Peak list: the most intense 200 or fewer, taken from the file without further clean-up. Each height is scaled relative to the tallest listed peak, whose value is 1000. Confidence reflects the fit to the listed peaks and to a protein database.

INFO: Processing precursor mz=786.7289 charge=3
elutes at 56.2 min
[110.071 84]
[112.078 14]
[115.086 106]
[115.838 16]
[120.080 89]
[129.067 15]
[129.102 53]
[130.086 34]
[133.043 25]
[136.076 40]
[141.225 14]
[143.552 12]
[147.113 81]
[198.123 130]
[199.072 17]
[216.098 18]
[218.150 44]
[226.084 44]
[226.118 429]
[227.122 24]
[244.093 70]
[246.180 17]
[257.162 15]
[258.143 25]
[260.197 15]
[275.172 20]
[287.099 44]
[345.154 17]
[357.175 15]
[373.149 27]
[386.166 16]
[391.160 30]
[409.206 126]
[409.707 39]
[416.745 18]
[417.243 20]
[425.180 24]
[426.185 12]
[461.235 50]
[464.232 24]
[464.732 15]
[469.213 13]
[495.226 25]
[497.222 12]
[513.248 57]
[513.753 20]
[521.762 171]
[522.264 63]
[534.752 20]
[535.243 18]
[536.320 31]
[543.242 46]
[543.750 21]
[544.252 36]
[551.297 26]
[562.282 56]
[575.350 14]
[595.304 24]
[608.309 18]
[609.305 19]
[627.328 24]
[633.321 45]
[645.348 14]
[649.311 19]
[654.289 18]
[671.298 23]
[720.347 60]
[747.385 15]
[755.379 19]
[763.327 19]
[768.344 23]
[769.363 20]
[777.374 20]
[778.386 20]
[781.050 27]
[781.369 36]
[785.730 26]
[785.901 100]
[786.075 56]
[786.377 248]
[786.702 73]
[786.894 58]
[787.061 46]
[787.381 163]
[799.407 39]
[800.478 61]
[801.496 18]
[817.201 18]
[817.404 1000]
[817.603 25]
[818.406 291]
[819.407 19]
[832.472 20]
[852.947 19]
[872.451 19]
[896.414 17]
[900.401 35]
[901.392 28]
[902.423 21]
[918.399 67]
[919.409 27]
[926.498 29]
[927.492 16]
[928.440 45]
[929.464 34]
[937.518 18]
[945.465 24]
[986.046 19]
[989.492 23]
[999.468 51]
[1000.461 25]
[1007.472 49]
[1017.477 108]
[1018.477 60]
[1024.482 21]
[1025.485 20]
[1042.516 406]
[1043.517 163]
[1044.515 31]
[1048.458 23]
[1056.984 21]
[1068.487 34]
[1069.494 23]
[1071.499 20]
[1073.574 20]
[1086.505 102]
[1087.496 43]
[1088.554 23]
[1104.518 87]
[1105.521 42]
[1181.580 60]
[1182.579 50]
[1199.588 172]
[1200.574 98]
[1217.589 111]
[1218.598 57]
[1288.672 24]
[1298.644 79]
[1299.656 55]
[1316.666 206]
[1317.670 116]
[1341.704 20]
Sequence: ENFYNIHVSLVPQPSATGEQK - 0.99
Mods: none; Molecular formula: C105H160N28O34; Intensity explained: 69%; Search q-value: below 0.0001; Protein's organism: Mus musculus; Neutral mass: 2357.165 Da; Order not shown by the fragments: E1-N2, Y4-H7, G18-E19
Fragment annotation:
- y8, 817.404
- PQ internal, 226.118
- y10, 1042.516
- y8 13C, 818.406
- b11, 1316.666
- b10-18, 1199.588
- y10(2+), 521.762
- y10 13C, 1043.517
- PQ-28 internal, 198.123
- y8(2+), 409.206
- b11 13C, 1317.670
- b10, 1217.589
- b8, 1017.477
- b9-18, 1086.505
- b10-17, 1200.574
- imm(F), 120.080
- b9, 1104.518
- imm(H), 110.071
- y1, 147.113
- b11-18, 1298.644
- b2, 244.093
- b7, 918.399
- y10(2+) 13C, 522.264
- b8 13C, 1018.477
- y7, 720.347
- b10 13C, 1218.598
- y10-17(2+), 513.248
- y5, 562.282
- b11-18 13C, 1299.656
- y1-18, 129.102
- b8-18, 999.468
- y4, 461.235
- PSATGE internal, 543.242
- y9-17, 928.440
- y6, 633.321
- b2-18, 226.084
- b9 13C, 1105.521
- imm(Y), 136.076
- y8(2+) 13C, 409.707
- b7-18, 900.401
- y1-17, 130.086
- y10 13C2, 1044.515
- b3, 391.160
- b7-17, 901.392
- prec-17(3+), 781.050
- b7 13C, 919.409
- b3-18, 373.149
- y2-17, 258.143
- a11, 1288.672
- NFY internal, 425.180
- PQ internal 13C, 227.122
- y9-18(2+), 464.232
- y9, 945.465
- y10-17(2+) 13C, 513.753
- y13, 1341.704
- y2, 275.172
- y8 13C2, 819.407
- b10(2+), 609.305
- a2, 216.098
- PSAT internal, 357.175
- y9-18(2+) 13C, 464.732
- y2-18, 257.162
- NFY internal 13C, 426.185

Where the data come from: Species listed for the study: Homo sapiens and Mus musculus. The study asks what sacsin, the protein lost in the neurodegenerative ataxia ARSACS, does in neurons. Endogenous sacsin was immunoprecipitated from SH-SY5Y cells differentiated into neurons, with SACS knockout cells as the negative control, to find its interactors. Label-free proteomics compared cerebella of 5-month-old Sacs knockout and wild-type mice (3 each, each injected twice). Recorded for this sample: strain: C57BL/6; material: cerebellum; genotype: Sacs knockout; extract: whole tissue lysate (8 M urea); method: Orbitrap Exploris 480. The enzyme used for digestion was trypsin. Frag. method: HCD.